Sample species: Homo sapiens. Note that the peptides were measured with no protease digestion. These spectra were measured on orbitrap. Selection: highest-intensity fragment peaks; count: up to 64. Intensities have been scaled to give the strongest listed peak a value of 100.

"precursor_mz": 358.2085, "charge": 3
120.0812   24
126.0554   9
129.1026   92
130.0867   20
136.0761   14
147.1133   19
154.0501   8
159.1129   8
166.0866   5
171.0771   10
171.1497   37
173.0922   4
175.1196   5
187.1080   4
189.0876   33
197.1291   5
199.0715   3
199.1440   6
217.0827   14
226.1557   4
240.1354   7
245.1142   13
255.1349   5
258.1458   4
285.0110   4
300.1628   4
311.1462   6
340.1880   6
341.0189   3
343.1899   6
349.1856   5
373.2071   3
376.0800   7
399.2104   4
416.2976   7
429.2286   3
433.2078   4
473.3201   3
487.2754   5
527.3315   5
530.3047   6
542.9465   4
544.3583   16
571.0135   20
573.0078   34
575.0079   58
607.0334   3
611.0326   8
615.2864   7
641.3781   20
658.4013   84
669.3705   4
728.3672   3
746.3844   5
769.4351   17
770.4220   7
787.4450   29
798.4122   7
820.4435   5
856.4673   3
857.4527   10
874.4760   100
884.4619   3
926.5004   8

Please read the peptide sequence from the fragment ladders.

Precursor (3+) at m/z 358.2085: neutral mass 1071.604 Da.

From a start of water plus a proton (19.018), the y ions read from the C-terminal end:
y1 147.1133: +128.0955 = K
y3 416.2976: +269.1843 = perhaps L/I + R (order unknown)
y4 544.3583: +128.0607 = Q
y5 658.4013: +114.0430 = N
y6 787.4450: +129.0437 = E
y7 874.4760: +87.0310 = S
Interval from the last y ion to the full peptide (MH+): 198.13 = a mass that would fit V + V

The b series goes from the N-terminus, and its starting value is a proton (1.007):
b2 199.1440: +198.1367 = a mass that would fit V + V
b ion 926.5004: +727.3564 = residues not identified by this step
Step from the final b ion to the whole peptide (MH+ - H2O): 128.10 = K

Combined: [gap 198.1367]SENQ[gap 269.1843]K. These steps give only the mass of each gap.

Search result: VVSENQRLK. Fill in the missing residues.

VV accounts for the 198.1367 gap (calc. 198.137).
RL accounts for the 269.1843 gap (calc. 269.185).
Whole peptide: calculated 1071.604 Da, measured 1071.604.

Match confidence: 0.99
Marked peaks: {"y1": 147.1133, "y3": 416.2976, "y4": 544.3583, "y5": 658.4013, "y6": 787.4450, "y7": 874.4760, "y8++": 487.2754, "b2": 199.1440, "b8": 926.5004, "y1-H2O": 129.1026, "y1-NH3": 130.0867, "y4-NH3": 527.3315, "y5-NH3": 641.3781, "y6-H2O": 769.4351, "y6-NH3": 770.4220, "y7-H2O": 856.4673, "y7-NH3": 857.4527, "y7-NH3++": 429.2286, "a2": 171.1497, "int(VS-CO)": 159.1129, "int(VS)": 187.1080, "int(SE-CO)": 189.0876, "int(SE-H2O)": 199.0715, "int(SE)": 217.0827, "int(NQR)": 399.2104}